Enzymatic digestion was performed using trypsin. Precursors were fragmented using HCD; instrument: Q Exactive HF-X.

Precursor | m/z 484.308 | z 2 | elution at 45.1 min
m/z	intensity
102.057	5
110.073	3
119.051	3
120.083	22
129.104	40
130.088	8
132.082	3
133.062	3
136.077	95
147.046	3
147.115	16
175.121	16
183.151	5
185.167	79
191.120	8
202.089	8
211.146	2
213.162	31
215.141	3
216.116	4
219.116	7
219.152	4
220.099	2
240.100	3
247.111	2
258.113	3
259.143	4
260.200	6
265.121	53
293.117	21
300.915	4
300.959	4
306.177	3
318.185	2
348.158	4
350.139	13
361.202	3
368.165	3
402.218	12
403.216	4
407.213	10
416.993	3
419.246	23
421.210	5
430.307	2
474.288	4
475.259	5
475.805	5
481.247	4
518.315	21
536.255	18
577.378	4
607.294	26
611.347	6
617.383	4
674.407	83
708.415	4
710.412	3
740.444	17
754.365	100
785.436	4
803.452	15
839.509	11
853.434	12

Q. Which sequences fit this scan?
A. KVYFGLIK, 99%

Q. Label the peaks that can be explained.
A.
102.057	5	?
110.073	3	?
119.051	3	?
120.083	22	F immonium
129.104	40	y(1)-H2O
130.088	8	y(1)-NH3
132.082	3	?
133.062	3	?
136.077	95	Y immonium
147.046	3	?
147.115	16	y(1)
175.121	16	?
183.151	5	?
185.167	79	?
191.120	8	?
202.089	8	?
211.146	2	b(2)-NH3
213.162	31	?
215.141	3	?
216.116	4	?
219.116	7	?
219.152	4	?
220.099	2	?
240.100	3	?
247.111	2	?
258.113	3	?
259.143	4	?
260.200	6	y(2)
265.121	53	?
293.117	21	?
300.915	4	?
300.959	4	?
306.177	3	?
318.185	2	int(FGL)
348.158	4	?
350.139	13	?
361.202	3	?
368.165	3	int(YFG)
402.218	12	?
403.216	4	?
407.213	10	?
416.993	3	?
419.246	23	?
421.210	5	?
430.307	2	y(4)
474.288	4	?
475.259	5	?
475.805	5	?
481.247	4	int(YFGL)
518.315	21	?
536.255	18	?
577.378	4	y(5)
607.294	26	?
611.347	6	?
617.383	4	?
674.407	83	?
708.415	4	b(6)
710.412	3	?
740.444	17	y(6)
754.365	100	?
785.436	4	?
803.452	15	?
839.509	11	y(7)
853.434	12	?
Probably mixed in: YEGVVPFR, charge 2, m/z 483.76; its peaks: 175.121 is y(1); 293.117 is b(2); 350.139 is b(3); 419.246 is y(3); 518.315 is y(4); 617.383 is y(5); 674.407 is y(6); 803.452 is y(7)